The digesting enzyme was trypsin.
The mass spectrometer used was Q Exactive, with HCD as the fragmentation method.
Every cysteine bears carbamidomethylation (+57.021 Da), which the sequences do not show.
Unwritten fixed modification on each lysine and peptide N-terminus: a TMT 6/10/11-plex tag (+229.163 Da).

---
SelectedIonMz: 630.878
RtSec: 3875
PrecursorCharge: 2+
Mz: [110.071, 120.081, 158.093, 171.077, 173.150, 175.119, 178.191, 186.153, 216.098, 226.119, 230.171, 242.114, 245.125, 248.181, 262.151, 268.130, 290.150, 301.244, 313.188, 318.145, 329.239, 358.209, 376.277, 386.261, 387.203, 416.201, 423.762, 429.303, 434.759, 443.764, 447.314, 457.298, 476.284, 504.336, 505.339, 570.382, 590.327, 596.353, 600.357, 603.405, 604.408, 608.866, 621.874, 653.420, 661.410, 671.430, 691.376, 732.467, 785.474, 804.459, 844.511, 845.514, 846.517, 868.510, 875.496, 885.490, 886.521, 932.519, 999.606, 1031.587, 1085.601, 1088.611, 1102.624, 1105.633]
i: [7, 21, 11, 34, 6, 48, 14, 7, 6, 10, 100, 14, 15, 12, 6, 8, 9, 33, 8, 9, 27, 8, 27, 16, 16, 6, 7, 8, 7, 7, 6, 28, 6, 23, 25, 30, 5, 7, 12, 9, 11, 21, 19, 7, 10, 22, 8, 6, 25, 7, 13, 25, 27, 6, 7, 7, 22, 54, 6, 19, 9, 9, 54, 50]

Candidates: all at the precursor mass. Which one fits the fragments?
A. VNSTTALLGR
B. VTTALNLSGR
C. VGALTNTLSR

Option C.

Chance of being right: 0.99
Peaks accounted for:
- 158.093: y1-NH3
- 175.119: y1
- 230.171: intact tag
- 245.125: y2-NH3
- 262.151: y2
- 301.244: a1
- 329.239: b1
- 358.209: y3-NH3
- 386.261: b2
- 429.303: a3
- 457.298: b3
- 476.284: y4
- 570.382: b4
- 590.327: y5
- 621.874: p-H2O^2
- 653.420: b5-H2O
- 671.430: b5
- 691.376: y6
- 785.474: b6
- 804.459: y7
- 868.510: b7-H2O
- 875.496: y8
- 886.521: b7
- 932.519: y9
- 999.606: b8